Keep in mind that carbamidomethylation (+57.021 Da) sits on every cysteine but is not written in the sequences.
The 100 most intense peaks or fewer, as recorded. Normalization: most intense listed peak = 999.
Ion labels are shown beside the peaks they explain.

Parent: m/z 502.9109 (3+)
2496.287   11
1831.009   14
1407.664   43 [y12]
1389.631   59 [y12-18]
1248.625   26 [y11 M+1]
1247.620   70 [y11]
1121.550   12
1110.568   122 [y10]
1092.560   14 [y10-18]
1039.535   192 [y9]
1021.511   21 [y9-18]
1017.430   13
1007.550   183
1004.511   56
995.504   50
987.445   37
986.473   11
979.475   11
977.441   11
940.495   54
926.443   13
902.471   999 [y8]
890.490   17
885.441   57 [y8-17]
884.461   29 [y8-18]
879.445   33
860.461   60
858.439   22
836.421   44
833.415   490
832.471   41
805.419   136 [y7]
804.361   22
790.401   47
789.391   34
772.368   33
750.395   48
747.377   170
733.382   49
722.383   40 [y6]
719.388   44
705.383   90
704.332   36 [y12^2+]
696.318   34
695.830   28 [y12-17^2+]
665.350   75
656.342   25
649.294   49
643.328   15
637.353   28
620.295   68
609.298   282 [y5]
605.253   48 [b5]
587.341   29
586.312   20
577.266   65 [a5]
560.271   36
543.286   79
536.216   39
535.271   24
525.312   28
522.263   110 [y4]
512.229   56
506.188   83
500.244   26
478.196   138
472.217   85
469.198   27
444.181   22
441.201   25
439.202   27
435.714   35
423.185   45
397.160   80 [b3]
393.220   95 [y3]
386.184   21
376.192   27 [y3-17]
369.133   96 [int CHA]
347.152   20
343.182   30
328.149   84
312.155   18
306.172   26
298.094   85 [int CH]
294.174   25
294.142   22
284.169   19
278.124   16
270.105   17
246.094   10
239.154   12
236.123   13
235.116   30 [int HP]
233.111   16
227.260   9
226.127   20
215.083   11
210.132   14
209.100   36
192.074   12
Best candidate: VCHAHPT[-18.0106]LSEAFR - 90%
PTMs: dehydration on T7
Molecular formula: C66H99N21O18S
Matched intensity: 46%
Backbone bonds with an ion: 10 of 12
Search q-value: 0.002
Protein's organism: Mus musculus
Order taken from the database: A11-R13

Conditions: Species of origin: Mus musculus. Recorded for this sample: material: sperm from caudal epididymis; time: 8 weeks old; multiplexed genotypes: Tmem232 knockout and wild type. The digest was prepared with trypsin. MS used: timsTOF Pro. Fragments with a clear isotope pattern were recalculated as singly charged ions.